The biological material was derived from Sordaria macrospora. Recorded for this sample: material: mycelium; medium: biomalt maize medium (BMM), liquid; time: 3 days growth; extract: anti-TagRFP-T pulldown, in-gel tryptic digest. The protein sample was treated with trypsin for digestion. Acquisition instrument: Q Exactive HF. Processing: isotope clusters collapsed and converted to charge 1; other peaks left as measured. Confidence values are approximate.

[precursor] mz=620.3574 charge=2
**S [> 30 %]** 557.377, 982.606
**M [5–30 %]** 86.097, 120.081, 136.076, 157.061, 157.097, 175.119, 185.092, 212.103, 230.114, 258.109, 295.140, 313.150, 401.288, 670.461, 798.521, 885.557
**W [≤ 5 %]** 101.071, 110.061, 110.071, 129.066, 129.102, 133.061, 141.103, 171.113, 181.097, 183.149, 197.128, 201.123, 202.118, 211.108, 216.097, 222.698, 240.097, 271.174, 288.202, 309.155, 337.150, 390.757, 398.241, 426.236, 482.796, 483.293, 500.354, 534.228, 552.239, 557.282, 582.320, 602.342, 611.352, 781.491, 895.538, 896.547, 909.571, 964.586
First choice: [+27.9949]-GATPSQIGVILR (0.85)
Chemical formula: C54H94N16O17; Precursor mass error: +1.6 ppm; Bond coverage: 10 of 11; Protein match: Small ribosomal subunit protein uS15 N-terminal domain-containing protein (SMACR_00420, A0A8S8ZUF8); Residues: 44-55; Protein's organism: Sordaria macrospora; Neutral mass: 1238.700 Da
Fragment assignments: 86.097 = imm(L/I), 101.071 = imm(Q), 129.066 = a2, 129.102 = internal GV-CO, 157.061 = b2, 157.097 = internal GV, 171.113 = internal IG, 175.119 = y1, 185.092 = internal PS, 216.097 = internal SQ, 230.114 = a3, 240.097 = b3-H2O, 258.109 = b3, 271.174 = y2-NH3, 288.202 = y2, 295.140 = internal PSQ-H2O, 313.150 = internal PSQ, 337.150 = b4-H2O, 398.241 = internal QIGV, 401.288 = y3, 426.236 = internal PSQI, 482.796 = y9-H2O++, 483.293 = y9-NH3++, 500.354 = y4, 552.239 = b6-H2O, 557.377 = y5, 611.352 = precursor-H2O++, 670.461 = y6, 781.491 = y7-NH3, 798.521 = y7, 885.557 = y8, 964.586 = y9-H2O, 982.606 = y9